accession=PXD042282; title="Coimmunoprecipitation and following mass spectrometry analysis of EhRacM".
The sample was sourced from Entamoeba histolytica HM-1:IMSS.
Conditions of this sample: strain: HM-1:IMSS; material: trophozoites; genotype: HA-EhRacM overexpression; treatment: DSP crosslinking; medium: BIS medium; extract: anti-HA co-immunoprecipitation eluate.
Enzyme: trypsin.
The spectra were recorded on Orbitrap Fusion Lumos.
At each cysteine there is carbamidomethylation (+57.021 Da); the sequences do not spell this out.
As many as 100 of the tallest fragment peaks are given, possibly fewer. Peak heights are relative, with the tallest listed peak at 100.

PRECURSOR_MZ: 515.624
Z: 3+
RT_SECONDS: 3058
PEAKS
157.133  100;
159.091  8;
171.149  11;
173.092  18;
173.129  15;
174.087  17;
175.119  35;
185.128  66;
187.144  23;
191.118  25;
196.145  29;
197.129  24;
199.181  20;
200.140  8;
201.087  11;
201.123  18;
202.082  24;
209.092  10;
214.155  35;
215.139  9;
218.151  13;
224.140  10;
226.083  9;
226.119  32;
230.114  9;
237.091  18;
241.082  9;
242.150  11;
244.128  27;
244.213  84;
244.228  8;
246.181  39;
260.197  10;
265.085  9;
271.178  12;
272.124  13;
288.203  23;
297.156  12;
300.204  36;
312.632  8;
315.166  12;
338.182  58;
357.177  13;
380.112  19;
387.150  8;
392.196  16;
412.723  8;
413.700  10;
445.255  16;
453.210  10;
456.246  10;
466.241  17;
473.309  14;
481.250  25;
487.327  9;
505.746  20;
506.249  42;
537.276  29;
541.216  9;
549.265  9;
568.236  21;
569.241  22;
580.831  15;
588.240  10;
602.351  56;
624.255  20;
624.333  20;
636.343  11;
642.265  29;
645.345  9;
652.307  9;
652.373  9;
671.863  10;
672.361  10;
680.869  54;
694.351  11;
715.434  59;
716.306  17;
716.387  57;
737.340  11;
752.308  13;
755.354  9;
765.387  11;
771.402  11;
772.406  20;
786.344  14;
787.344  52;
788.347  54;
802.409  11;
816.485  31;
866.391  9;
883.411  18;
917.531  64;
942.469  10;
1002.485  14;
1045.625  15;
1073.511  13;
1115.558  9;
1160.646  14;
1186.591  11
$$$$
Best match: IAAEDKTTIENIVK
Chance of being right: 99%
Modifications: none
Molecular formula: C67H117N17O24
Calculated monoisotopic mass: 1543.8457 Da
Backbone bonds with an ion: 12 of 13
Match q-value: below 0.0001
Source protein: Heat shock protein 70, putative (EHI_052860, C4M3S5)
Location: 564-577
Observed mass: 1543.850 Da
Fragment annotation: y2 at 246.181 | y4 at 473.309 | y5 at 602.351 | y6 at 715.434 | y7 at 816.485 | y8 at 917.531 | y9 at 1045.625 | y10 at 1160.646 | y10++ at 580.831 | y11++ at 645.345 | y12++ at 680.869 | y13++ at 716.387 | b2 at 185.128 | b11 at 1186.591 | y11-H2O++ at 636.343 | y12-H2O++ at 671.863 | y12-NH3++ at 672.361 | a2 at 157.133 | AAE internal at 272.124 | IEN internal at 357.177 | AAED internal at 387.150 | ENIV internal at 456.246